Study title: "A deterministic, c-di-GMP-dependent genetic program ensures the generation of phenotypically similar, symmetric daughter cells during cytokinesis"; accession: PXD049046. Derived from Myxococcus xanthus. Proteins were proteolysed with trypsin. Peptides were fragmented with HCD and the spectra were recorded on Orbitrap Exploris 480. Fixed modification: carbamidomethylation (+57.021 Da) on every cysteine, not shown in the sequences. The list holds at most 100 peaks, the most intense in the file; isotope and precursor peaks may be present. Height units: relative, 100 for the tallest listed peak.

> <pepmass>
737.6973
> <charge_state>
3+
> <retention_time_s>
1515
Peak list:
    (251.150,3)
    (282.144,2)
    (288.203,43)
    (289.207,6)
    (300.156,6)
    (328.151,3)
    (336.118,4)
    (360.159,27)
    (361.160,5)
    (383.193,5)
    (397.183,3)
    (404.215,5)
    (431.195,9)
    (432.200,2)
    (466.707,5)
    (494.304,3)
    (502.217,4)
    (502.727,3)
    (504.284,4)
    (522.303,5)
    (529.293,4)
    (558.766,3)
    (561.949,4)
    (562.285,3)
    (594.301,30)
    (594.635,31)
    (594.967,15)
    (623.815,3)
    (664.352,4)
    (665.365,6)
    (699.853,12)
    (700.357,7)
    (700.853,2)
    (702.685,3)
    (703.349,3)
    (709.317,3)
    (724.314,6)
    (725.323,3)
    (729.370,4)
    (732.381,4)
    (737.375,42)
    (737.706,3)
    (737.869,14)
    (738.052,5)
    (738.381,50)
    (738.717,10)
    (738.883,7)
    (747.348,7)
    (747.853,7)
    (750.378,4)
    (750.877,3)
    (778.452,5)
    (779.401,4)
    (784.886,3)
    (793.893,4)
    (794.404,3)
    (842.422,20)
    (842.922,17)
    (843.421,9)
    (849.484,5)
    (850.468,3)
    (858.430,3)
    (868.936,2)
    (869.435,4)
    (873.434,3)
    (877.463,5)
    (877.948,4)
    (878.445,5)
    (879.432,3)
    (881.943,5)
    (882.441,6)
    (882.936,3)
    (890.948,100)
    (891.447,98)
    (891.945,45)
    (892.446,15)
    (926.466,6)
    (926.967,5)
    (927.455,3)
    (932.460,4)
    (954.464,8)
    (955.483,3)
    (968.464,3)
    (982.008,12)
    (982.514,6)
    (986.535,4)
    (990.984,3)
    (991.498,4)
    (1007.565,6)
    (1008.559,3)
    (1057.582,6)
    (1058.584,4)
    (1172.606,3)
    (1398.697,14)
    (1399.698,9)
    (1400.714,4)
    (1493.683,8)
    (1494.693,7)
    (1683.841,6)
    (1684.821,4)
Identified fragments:
282.144: int(PPS)
288.203: y2
289.207: y2 isotope
300.156: int(VEA)
328.151: int(TPE)
360.159: b3
361.160: b3 isotope
383.193: int(PPST)
431.195: b4
432.200: b4 isotope
529.293: y9²⁺
665.365: y5
699.853: y12²⁺
700.357: y12²⁺ isotope
700.853: y12²⁺ 2nd isotope
750.378: y13²⁺
750.877: y13²⁺ isotope
778.452: y6
784.886: y14-H2O²⁺
793.893: y14²⁺
842.422: y15²⁺
842.922: y15²⁺ isotope
843.421: y15²⁺ 2nd isotope
849.484: y7
881.943: y16-H2O²⁺
882.441: y16-H2O²⁺ isotope
882.936: y16-H2O²⁺ 2nd isotope
890.948: y16²⁺
891.447: y16²⁺ isotope
891.945: y16²⁺ 2nd isotope
892.446: y16²⁺ 3rd isotope
926.466: y17²⁺
926.967: y17²⁺ isotope
986.535: y8
990.984: y18²⁺
1057.582: y9
1058.584: y9 isotope
1172.606: y10
1398.697: y12
1399.698: y12 isotope
1683.841: y15
Top hit: MVEAPPSTPEDAHALYVDLR (confidence 0.99)
Chemical formula: C97H151N25O32S; Theoretical neutral mass: 2210.0678 Da; Precursor mass error: +1.0 ppm; Intensity explained: 56%; Backbone bonds with an ion: 14 of 19; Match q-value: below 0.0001; From protein: non-specific serine/threonine protein kinase (HNV28_08655, A0A7Y4IGF7)